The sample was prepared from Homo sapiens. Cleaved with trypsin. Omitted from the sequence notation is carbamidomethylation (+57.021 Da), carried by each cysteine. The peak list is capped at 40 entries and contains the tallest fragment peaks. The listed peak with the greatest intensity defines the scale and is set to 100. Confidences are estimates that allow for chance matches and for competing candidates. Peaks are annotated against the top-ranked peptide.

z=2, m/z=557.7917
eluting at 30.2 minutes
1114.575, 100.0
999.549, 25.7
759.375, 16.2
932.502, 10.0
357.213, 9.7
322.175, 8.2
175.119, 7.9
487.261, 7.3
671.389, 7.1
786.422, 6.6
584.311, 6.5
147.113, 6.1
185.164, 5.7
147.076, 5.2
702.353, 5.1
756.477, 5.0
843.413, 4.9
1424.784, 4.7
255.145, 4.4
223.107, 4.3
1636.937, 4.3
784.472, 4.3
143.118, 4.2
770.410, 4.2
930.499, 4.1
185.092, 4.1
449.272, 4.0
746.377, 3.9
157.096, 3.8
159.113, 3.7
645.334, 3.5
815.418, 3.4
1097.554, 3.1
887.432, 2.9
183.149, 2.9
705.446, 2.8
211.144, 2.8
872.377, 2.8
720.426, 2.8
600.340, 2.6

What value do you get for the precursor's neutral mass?
Taking the proton mass 1.00728 off the m/z and then multiplying by 2 gives 1113.569 Da.

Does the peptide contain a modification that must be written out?
Modifications to report: none.

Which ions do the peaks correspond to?
175.119,y(1)
600.340,y(5)
786.422,y(6)
999.549,y(8)
843.413,b(7)
255.145,y(2)-17
815.418,a(7)
1114.575,precursor

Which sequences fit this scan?
* DGRWQSLPR (very high)

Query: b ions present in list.
b7.

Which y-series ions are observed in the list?
y1, y5, y6 and y8.

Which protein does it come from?
Complement factor H-related protein 5 (CFHR5, Q9BXR6), residues 433 to 441.